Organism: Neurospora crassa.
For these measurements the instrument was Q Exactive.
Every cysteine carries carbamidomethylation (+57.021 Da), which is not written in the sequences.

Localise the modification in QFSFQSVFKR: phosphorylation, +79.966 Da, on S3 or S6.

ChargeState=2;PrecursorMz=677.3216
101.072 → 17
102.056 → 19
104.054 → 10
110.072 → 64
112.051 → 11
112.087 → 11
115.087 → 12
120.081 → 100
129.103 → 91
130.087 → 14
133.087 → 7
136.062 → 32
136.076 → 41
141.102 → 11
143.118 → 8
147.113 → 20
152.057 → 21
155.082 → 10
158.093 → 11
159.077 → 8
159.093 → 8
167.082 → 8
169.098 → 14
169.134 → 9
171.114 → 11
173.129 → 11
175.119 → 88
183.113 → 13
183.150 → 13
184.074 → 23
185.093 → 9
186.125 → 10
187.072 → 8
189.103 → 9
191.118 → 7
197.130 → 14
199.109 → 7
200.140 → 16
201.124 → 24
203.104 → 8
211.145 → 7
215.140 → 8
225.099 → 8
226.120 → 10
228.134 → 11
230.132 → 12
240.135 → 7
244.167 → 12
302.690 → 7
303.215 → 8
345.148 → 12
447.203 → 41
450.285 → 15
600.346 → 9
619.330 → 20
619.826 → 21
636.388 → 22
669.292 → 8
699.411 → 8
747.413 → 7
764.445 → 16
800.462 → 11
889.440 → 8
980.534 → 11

The signal assigned to y(5) at 636.388 and y(6) at 764.445 is compatible with S3 and not with S6. Site: S3. Peptide: QFS[Phospho]FQSVFKR.

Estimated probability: 99%
What each peak is: imm F (120.081) | y(1) (175.119) | y(5) (636.388) | a(1) (101.072) | y(6) (764.445) | y(3) (450.285) | y(1)-NH3 (158.093) | y(8)-H3PO4 (980.534) | imm R-NH3 (112.087) | y(2) (303.215) | y(6)-NH3 (747.413)